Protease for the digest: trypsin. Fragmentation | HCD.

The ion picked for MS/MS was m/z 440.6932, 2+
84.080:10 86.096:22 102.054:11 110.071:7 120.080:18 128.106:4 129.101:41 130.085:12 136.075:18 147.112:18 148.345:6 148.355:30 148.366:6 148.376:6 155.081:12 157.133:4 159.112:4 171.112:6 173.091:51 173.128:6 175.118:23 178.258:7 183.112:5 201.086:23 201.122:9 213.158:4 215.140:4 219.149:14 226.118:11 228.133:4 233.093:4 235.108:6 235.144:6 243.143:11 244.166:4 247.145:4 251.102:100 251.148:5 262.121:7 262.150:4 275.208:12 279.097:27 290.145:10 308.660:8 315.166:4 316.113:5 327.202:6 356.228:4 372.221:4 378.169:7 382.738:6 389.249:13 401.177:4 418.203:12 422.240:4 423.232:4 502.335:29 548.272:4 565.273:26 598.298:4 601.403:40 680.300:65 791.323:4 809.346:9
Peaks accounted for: y1 at 175.118 | y2 at 290.145 | y3 at 418.203 | y4 at 565.273 | y5 at 680.300 | y6 at 809.346 | b2 at 201.086 | b3 at 316.113 | y3-NH3 at 401.177 | y6-H2O at 791.323 | a2 at 173.091 | imm(E) at 102.054 | imm(F) at 120.080
Peptide candidates:
* AEDFQDR, probability 99%
PTMs: none | Precursor mass error: -0.5 ppm | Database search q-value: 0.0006 | Observed mass: 879.372 Da